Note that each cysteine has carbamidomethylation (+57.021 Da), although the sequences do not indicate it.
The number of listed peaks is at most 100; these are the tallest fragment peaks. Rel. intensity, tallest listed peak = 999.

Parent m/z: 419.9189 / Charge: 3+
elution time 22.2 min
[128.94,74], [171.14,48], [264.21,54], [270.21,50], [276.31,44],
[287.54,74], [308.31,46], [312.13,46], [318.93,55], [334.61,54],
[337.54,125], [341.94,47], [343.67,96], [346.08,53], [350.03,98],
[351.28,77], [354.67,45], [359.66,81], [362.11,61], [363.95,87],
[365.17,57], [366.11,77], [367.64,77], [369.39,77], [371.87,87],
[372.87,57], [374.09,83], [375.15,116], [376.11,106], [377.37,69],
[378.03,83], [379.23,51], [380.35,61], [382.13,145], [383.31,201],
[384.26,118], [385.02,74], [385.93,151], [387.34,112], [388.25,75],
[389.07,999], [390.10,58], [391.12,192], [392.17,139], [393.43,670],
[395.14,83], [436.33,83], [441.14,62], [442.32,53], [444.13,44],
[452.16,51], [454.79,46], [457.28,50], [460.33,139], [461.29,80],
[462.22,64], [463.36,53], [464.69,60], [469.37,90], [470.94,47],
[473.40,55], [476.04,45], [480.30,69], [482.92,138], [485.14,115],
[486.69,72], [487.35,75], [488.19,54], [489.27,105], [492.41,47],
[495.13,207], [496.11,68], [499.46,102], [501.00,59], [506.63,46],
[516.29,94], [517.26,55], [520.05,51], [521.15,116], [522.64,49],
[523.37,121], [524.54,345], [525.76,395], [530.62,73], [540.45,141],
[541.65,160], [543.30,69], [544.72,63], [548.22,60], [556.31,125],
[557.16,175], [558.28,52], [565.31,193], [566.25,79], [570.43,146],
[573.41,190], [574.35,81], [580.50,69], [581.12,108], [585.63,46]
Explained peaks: 389.07 y3, 460.33 y4, 573.41 y5, 436.33 y8++, 565.31 y10++, 557.16 b5, 390.10 y3 13C, 558.28 b5 13C, 574.35 y5 13C
Ranking:
  KEEAVKLALEK: firm, 99%
Modified residues: none
Calculated monoisotopic mass: 1256.7340 Da
Precursor mass error: +0.7 ppm
Order not shown by the fragments: A4-V5, L9-K11

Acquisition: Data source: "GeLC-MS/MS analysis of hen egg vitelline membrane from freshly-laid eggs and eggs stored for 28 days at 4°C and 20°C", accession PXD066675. In terms of species, the sample is from Gallus gallus. Sample conditions: strain: Lohmann Tradition laying hens; material: egg vitelline membrane; time: 28 days storage; treatment: storage at 4 °C. Peptides were generated by digestion with trypsin. Spectra from LTQ Orbitrap Velos. MS2 resolution: low (0.5 m/z tolerance).